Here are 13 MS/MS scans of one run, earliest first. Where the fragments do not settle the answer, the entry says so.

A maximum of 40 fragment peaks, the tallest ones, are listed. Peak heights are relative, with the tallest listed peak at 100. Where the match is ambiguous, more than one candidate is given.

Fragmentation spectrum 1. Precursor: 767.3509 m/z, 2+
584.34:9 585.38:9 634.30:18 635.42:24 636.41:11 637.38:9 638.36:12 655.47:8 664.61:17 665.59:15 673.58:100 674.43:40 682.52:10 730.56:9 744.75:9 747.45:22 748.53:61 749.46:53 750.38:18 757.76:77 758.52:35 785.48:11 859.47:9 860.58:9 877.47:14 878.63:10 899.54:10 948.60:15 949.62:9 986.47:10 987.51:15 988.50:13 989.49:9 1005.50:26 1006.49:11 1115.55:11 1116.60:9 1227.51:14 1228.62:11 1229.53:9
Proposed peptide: AVTEQGAELSN[Deamidated]EER (90%)
Cleavages seen: 7 of 13 | Measured neutral mass: 1532.687 Da
Explained peaks:
673.58	y12-H2O²⁺
748.53	y6
1005.50	y9
635.42	y5
948.60	y8
877.47	y7
636.41	y5+i
1006.49	y9+i
682.52	y12²⁺
986.47	b10
899.54	b9
878.63	y7+i
730.56	y6-H2O
949.62	y8+i
859.47	y7-H2O

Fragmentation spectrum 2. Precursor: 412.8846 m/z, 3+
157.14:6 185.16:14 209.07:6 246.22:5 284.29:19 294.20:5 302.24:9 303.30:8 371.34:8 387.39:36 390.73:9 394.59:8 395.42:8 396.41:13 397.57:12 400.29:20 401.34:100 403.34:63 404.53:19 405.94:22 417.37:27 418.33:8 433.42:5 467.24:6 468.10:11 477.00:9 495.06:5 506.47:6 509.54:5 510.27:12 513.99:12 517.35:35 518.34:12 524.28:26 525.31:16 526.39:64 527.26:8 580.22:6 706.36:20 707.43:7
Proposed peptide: ALVSYDGLNQR at M+1 (99%)
Cleavages seen: 7 of 10 | Measured neutral mass: 1235.632 Da (M+1 peak)
Explained peaks:
401.34	b8-H2O²⁺
526.39	y9²⁺
517.35	y9-H2O²⁺
417.37	y3
400.29	y3-NH3
706.36	b7
284.29	b3
185.16	b2
477.00	y8²⁺
303.30	y2
371.34	b4
418.33	y3+i
707.43	b7+i
467.24	b9²⁺
294.20	y5²⁺
433.42	y7²⁺

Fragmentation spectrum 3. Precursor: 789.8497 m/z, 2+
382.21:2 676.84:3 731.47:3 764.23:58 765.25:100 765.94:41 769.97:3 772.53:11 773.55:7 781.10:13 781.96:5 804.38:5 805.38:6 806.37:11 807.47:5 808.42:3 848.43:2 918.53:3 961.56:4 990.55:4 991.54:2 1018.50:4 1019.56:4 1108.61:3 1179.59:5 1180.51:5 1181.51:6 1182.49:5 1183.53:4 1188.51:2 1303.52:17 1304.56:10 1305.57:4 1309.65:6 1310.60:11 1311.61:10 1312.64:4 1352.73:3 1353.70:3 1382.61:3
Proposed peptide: HMMAFIEQEAN[Deamidated]EK (85%); else anything else (15%)
Cleavages seen: 7 of 12 | Measured neutral mass: 1577.685 Da
Explained peaks:
1303.52	b11
781.10	p-H2O²⁺
1310.60	y11
1304.56	b11+i
1311.61	y11+i
1179.59	y10
961.56	y8
731.47	b6
1108.61	y9
382.21	b3-H2O
1188.51	b10
848.43	y7

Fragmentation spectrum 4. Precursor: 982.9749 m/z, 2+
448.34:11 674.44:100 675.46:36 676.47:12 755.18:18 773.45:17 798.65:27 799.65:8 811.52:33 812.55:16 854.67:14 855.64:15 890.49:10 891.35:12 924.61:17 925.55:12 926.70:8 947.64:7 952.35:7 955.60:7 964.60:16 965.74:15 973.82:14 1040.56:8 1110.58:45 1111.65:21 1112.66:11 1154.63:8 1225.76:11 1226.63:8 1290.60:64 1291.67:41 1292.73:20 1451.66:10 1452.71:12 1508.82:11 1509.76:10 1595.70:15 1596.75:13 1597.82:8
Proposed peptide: LAAISGPEDGEIHPEIC[Carbamidomethyl]R at M+1 (99%)
Cleavages seen: 10 of 17 | Measured neutral mass: 1963.935 Da (M+1 peak)
Explained peaks:
674.44	y5
1290.60	b13
1110.58	y9
1291.67	b13+i
675.46	y5+i
811.52	y6
798.65	y14²⁺
1111.65	y9+i
755.18	y13²⁺
924.61	y7
812.55	y6+i
1595.70	y14
973.82	p-H2O²⁺
854.67	b9
1596.75	y14+i
925.55	y7+i
448.34	y3
1225.76	y10
1508.82	y13
890.49	y16²⁺
1451.66	y12
1509.76	y13+i
1040.56	b11
1226.63	y10+i

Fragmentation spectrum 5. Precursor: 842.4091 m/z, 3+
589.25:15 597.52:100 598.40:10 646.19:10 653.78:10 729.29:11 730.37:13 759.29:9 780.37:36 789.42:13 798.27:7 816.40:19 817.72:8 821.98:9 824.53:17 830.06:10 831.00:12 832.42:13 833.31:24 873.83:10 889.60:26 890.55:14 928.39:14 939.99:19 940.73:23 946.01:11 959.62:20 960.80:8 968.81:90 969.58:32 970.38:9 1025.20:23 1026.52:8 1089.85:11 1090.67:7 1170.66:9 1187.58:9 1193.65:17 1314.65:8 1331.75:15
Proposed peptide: GEC[Carbamidomethyl]ELGTSGDVLLPGAPSTGHGLGDK at M+1 (90%)
Cleavages seen: 9 of 25 | Measured neutral mass: 2524.205 Da (M+1 peak)
Explained peaks:
597.52	y13²⁺
968.81	y21²⁺
780.37	y24³⁺
889.60	y19²⁺
1025.20	y22²⁺
816.40	b8-H2O
939.99	y20²⁺
1193.65	y13
589.25	b5
1331.75	b13
1089.85	y23²⁺
729.29	b7-H2O
653.78	y14²⁺
646.19	b6 or y21³⁺
817.72	y17²⁺

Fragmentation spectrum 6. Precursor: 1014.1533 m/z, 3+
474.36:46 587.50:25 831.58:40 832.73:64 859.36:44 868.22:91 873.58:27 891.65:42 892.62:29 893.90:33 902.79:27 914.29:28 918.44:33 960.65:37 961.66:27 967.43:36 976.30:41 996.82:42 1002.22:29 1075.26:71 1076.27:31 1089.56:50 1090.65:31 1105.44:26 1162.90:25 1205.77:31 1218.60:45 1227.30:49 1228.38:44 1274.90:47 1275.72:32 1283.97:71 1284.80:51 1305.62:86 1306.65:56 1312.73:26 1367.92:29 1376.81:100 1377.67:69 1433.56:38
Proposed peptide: AVQHLQTISNLSEN[Deamidated]QASEEEDELGELR (45%); else AVQHLQTISNLSENQ[Deamidated]ASEEEDELGELR (20%); else AVQHLQTISN[Deamidated]LSENQASEEEDELGELR (10%); else anything else (25%)
Localization is not certain.
Measured neutral mass: 3039.438 Da
Explained peaks (first sequence):
1376.81	y12
1305.62	y11
1377.67	y12+i
1306.65	y11+i
1089.56	y9
474.36	y4
1218.60	y10
891.65	b8
831.58	y7
960.65	y8
918.44	y16²⁺
1205.77	b11
1090.65	y9+i
892.62	b8+i
873.58	b8-H2O
1312.73	b24²⁺
1105.44	b20²⁺
1162.90	b21²⁺
587.50	y5

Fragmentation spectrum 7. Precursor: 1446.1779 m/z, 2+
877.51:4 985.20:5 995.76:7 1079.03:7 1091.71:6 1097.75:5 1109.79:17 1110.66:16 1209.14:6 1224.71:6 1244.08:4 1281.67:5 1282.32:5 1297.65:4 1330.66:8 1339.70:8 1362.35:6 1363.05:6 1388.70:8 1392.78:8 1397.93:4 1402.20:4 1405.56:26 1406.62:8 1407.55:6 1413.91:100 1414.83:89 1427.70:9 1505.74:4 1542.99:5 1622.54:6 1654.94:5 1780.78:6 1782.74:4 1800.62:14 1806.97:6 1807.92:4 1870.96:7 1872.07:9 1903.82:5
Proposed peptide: TLNFNEEGDAEEAM[Oxidation]VDNWRPAQPLK at M+1 (80%); else TLN[Deamidated]FNEEGDAEEAM[Oxidation]VDNWRPAQPLK (5%); else anything else (15%)
Deamidation and a 13C precursor both add about 1 Da.
Measured neutral mass: 2890.341 Da (M+1 peak)
Explained peaks (first sequence):
1109.79	y9
1872.07	y16+i
1392.78	a13
1870.96	y16
995.76	y8
1224.71	y10
1281.67	y22²⁺
877.51	a8

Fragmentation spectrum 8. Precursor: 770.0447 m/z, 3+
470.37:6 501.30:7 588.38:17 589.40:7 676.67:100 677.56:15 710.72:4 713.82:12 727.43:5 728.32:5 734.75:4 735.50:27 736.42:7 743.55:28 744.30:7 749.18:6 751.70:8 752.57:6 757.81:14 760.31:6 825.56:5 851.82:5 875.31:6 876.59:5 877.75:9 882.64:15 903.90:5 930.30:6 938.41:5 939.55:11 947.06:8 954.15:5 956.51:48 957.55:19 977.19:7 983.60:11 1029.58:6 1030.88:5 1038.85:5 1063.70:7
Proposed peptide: SYYEDQGIPASITFFSPSGLK at M+1 (90%)
Cleavages seen: 7 of 20 | Measured neutral mass: 2307.112 Da (M+1 peak)
Explained peaks:
676.67	y13²⁺
956.51	b8
735.50	y7
957.55	b8+i
588.38	y6
882.64	y8
713.82	b13²⁺
983.60	y9
501.30	y5
589.40	y6+i
736.42	y7+i
825.56	y16²⁺

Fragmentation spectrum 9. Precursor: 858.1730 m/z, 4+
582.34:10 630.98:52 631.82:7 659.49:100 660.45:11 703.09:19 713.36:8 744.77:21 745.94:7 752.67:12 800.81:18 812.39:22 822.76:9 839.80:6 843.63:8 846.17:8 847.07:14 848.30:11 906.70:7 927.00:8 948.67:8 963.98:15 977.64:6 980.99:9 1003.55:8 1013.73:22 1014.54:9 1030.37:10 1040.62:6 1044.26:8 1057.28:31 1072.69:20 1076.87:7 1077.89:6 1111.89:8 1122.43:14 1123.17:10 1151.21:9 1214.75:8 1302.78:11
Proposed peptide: SYIEGYVPSQADVAVFEAVSGPPPADLC[Propionamide]HALR (35%); else anything else (65%)
Measured neutral mass: 3428.663 Da
Explained peaks:
659.49	y12²⁺
630.98	y11²⁺
1057.28	b20²⁺
1013.73	b19²⁺
812.39	b7
703.09	y13²⁺
963.98	b18²⁺
752.67	y14²⁺
582.34	y10²⁺
713.36	b6
843.63	y16-H2O²⁺
906.70	y26³⁺

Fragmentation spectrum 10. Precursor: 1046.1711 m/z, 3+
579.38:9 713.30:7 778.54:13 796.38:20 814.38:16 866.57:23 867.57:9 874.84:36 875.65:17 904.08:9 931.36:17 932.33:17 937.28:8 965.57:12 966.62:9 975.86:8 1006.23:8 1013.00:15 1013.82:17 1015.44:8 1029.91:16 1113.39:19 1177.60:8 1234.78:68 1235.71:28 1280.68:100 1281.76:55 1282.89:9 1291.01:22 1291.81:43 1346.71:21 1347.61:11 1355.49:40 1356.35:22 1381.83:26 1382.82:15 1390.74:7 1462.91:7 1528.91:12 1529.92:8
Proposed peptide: DVDVQIDQEAYLPEEIAGGVEIYN[Deamidated]GDRK (35%); else anything else (65%)
Measured neutral mass: 3135.491 Da
Explained peaks:
874.84	y16²⁺
866.57	y7
1291.01	y23²⁺
1113.39	b10
931.36	y17²⁺
1013.00	y18²⁺ or b19-H2O²⁺
867.57	y7+i

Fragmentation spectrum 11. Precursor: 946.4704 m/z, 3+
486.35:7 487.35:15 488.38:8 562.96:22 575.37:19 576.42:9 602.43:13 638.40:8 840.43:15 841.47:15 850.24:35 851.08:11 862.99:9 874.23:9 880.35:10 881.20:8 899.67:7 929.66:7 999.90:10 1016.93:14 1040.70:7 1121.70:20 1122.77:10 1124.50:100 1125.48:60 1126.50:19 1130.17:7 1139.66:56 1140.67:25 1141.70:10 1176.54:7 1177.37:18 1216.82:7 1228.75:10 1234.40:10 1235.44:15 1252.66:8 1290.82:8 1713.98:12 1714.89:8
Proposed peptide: SGIIDPGSIVTVSVM[Oxidation]LQPFDYDPNEK (90%)
Cleavages seen: 11 of 25 | Measured neutral mass: 2836.389 Da
Explained peaks:
1124.50	y9
1125.48	y9+i
1139.66	b12
850.24	y14²⁺
1140.67	b12+i
562.96	y9²⁺
1121.70	b12-H2O
840.43	b9
487.35	y4
602.43	y5
1713.98	b17
1122.77	b12-H2O+i
880.35	y7
1234.40	y22²⁺
999.90	y17²⁺
1252.66	y10
1290.82	y23²⁺
1714.89	b17+i
1040.70	b11
899.67	y15²⁺
486.35	b5

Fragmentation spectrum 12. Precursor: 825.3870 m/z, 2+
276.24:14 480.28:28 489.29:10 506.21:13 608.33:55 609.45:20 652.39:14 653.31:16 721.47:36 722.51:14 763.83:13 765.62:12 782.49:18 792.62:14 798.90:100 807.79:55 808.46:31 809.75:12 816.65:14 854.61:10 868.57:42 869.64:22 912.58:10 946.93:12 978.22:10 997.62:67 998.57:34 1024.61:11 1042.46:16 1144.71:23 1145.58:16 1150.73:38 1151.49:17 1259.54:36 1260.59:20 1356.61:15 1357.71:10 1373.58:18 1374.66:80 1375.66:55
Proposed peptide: FQDN[Deamidated]FEFIQWFK (98%)
Cleavages seen: 9 of 11 | Measured neutral mass: 1648.759 Da
Explained peaks:
1374.66	y10
997.62	y7
608.33	y4
1375.66	y10+i
868.57	y6
1259.54	y9
721.47	y5
998.57	y7+i
480.28	y3
1144.71	y8
869.64	y6+i
1260.59	y9+i
609.45	y4+i
782.49	b6
653.31	b5
1042.46	b8
1145.58	y8+i
1356.61	b10
276.24	b2 or y2-H2O
722.51	y5+i
816.65	p-H2O²⁺
506.21	b4
489.29	b4-NH3
1357.71	b10+i

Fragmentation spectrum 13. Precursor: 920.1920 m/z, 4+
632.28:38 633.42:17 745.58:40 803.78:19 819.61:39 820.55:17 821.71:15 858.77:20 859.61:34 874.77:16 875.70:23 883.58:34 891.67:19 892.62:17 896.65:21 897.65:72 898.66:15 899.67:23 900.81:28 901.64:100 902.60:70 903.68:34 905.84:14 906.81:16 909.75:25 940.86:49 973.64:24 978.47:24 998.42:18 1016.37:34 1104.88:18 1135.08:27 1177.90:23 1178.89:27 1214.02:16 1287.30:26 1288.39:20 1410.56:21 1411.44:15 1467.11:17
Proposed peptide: SKEDLVSQGFTEFTIEDFHN[Deamidated]TFMDLIEQVEK (45%); else SKEDLVSQGFTEFTIEDFHNTFMDLIEQVEK at M+1 (30%); else SKEDLVSQ[Deamidated]GFTEFTIEDFHNTFMDLIEQVEK (5%); else anything else (20%)
Measured neutral mass: 3676.739 Da
Explained peaks (first sequence):
897.65	b16-H2O²⁺
940.86	b24³⁺
745.58	y6
632.28	y5
1016.37	b26³⁺
1135.08	b29³⁺
973.64	y8
1410.56	b24²⁺
858.77	y7
998.42	y16²⁺
1104.88	y9
633.42	y5+i
1467.11	b25²⁺
1214.02	b21²⁺
906.81	b16²⁺

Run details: Derived from Mus musculus. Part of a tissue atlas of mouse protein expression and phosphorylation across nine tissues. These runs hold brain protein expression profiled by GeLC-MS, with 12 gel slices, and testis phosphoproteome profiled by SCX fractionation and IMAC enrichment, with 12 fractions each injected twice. Tissue protein extracts separated by SDS-PAGE (65 µg), gel slices digested in-gel with trypsin; phosphopeptides enriched by SCX fractionation and IMAC; LC-MS/MS on LTQ-Velos-Orbitrap. Sample details: run type: fraction series; material: brain; extract: whole proteome, in-gel tryptic digest; fraction: 10. The proteins had been digested by trypsin. The spectra were recorded with CID fragmentation. Expect fragment mass errors of up to 0.5 m/z.